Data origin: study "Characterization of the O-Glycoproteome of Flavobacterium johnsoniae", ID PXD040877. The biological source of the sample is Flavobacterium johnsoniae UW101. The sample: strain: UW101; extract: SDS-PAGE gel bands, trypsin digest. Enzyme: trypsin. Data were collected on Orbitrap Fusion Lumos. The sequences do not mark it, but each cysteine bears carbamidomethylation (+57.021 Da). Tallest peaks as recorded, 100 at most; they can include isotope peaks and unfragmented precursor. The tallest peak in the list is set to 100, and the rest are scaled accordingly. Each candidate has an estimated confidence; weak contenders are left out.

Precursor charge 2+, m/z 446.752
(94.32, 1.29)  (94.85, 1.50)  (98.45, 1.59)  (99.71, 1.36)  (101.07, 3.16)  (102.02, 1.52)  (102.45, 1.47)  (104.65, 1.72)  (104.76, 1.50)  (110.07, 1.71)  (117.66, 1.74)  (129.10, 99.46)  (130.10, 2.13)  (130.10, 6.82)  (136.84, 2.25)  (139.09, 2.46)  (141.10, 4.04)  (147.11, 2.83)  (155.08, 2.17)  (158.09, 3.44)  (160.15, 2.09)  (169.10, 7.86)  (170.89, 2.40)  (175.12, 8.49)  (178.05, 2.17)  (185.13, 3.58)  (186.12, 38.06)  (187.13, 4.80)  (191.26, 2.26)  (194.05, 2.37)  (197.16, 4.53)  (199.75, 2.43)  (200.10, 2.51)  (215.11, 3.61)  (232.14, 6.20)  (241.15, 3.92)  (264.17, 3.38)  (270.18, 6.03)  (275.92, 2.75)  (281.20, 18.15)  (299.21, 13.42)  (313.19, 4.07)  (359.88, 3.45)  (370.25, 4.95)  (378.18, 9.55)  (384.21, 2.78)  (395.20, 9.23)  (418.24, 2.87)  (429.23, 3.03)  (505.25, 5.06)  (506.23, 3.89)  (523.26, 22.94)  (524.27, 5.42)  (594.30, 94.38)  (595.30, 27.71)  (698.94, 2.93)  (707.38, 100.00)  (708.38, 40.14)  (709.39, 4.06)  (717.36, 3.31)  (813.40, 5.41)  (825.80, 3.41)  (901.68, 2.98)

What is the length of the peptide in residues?
Peptide length = 8 residues.

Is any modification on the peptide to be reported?
None to report.

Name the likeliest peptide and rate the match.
{"GKLAQYGR": 0.99}

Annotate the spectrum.
175.12: y1, 232.14: y2, 395.20: y3, 523.26: y4, 594.30: y5, 707.38: y6, 418.24: y7++, 186.12: b2, 299.21: b3, 370.25: b4, 158.09: y1-NH3, 215.11: y2-NH3, 378.18: y3-NH3, 505.25: y4-H2O, 506.23: y4-NH3, 169.10: b2-NH3, 281.20: b3-H2O, 185.13: int(LA), 200.10: int(AQ), 313.19: int(LAQ), 101.07: immonium Q, 187.13: b2 iso1, 524.27: y4 iso1, 595.30: y5 iso1, 708.38: y6 iso1, 709.39: y6 iso2

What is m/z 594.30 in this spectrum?
The peak at m/z 594.30 belongs to y5, i.e. the last 5 residues (AQYGR), charge 1+.

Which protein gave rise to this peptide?
Iron-containing alcohol dehydrogenase (Fjoh_0760, A5FLW9), residues 300 to 307.

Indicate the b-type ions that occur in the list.
b2, b3 and b4.

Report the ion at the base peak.
m/z: 707.38 | Ion: y6 | Description: the last 6 residues (LAQYGR), charge 1+